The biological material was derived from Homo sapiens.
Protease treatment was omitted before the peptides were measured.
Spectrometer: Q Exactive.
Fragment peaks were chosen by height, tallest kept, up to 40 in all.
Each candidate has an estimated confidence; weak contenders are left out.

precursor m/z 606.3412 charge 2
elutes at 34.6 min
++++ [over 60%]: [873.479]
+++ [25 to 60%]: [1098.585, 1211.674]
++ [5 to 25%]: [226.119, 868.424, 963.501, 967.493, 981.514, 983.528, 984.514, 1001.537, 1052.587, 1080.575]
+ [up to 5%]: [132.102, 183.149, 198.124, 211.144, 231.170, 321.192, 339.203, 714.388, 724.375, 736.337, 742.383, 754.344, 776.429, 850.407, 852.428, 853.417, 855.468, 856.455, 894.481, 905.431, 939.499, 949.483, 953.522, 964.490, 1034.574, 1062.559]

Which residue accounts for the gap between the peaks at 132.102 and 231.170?
The match is valine (V): gap 99.068, residue mass 99.068.

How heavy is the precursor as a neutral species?
With 1.00728 as the proton mass, (m/z − 1.00728) × 2 = 1210.668 Da.

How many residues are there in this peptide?
Peptide length = 11 residues.

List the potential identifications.
LPQPNRTSSVL
Probability correct: 0.99

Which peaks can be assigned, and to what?
132.102 = y1 | 231.170 = y2 | 776.429 = y7 | 873.479 = y8 | 1001.537 = y9 | 1098.585 = y10 | 211.144 = b2 | 339.203 = b3 | 894.481 = b8 | 981.514 = b9 | 1080.575 = b10 | 855.468 = y8-H2O | 856.455 = y8-NH3 | 983.528 = y9-H2O | 984.514 = y9-NH3 | 321.192 = b3-H2O | 963.501 = b9-H2O | 964.490 = b9-NH3 | 1062.559 = b10-H2O | 183.149 = a2 | 953.522 = a9 | 1052.587 = a10 | 1211.674 = prec | 198.124 = internal-PQ-CO | 226.119 = internal-PQ

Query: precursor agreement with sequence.
Since the calculated m/z is 606.3408, the error works out to +0.7 ppm.

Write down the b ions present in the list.
b2, b3, b8, b9 and b10.